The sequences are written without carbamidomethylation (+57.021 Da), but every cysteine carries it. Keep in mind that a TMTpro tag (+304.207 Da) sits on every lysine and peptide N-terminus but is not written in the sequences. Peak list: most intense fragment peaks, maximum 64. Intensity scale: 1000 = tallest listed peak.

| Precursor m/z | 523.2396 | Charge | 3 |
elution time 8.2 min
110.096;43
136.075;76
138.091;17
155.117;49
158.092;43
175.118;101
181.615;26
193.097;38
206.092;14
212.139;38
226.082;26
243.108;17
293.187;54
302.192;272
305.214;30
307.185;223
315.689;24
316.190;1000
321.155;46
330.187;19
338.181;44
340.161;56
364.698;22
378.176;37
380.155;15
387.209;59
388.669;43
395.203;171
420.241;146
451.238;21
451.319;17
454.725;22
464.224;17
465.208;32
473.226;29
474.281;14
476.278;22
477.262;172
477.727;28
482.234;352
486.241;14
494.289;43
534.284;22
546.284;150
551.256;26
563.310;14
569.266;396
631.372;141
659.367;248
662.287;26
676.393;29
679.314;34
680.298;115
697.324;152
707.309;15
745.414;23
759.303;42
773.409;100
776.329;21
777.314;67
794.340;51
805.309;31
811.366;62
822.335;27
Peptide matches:
1. DGS[+79.9663]LNQSSGYR	very high
Bonds covered: 9 of 10
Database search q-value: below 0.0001
From protein: Tyrosine-protein kinase Fyn (FYN, P06241)
Taxon: Homo sapiens
Fragment assignments:
110.096;43 <?>
136.075;76 <imm. Y>
138.091;17 <?>
155.117;49 <?>
158.092;43 <y1-NH3>
175.118;101 <y1>
181.615;26 <?>
193.097;38 <?>
206.092;14 <?>
212.139;38 <?>
226.082;26 <?>
243.108;17 <internal NQ>
293.187;54 <?>
302.192;272 <?>
305.214;30 <tag ion>
307.185;223 <?>
315.689;24 <?>
316.190;1000 <?>
321.155;46 <y2-NH3>
330.187;19 <?>
338.181;44 <y2>
340.161;56 <y6-H2O^2+>
364.698;22 <?>
378.176;37 <y3-NH3>
380.155;15 <?>
387.209;59 <?>
388.669;43 <?>
395.203;171 <y3>
420.241;146 <b1>
451.238;21 <?>
451.319;17 <?>
454.725;22 <?>
464.224;17 <y4-H2O>
465.208;32 <y4-NH3>
473.226;29 <?>
474.281;14 <?>
476.278;22 <?>
477.262;172 <b2>
477.727;28 <?>
482.234;352 <y4>
486.241;14 <?>
494.289;43 <?>
534.284;22 <?>
546.284;150 <b3-H3PO4>
551.256;26 <y5-H2O>
563.310;14 <?>
569.266;396 <y5>
631.372;141 <?>
659.367;248 <b4-H3PO4>
662.287;26 <?>
676.393;29 <?>
679.314;34 <y6-H2O>
680.298;115 <y6-NH3>
697.324;152 <y6>
707.309;15 <?>
745.414;23 <?>
759.303;42 <?>
773.409;100 <b5-H3PO4>
776.329;21 <?>
777.314;67 <?>
794.340;51 <y7-NH3>
805.309;31 <?>
811.366;62 <y7>
822.335;27 <?>

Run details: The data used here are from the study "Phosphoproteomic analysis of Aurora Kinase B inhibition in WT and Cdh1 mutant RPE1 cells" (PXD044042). The origin of the sample is Homo sapiens. Sample conditions: strain: RPE1; material: cells; tmt mix: wild type and Cdh1 mutant, barasertib and untreated. The digest was prepared with trypsin. The instrument in this experiment was Orbitrap Eclipse; ions were fragmented by HCD.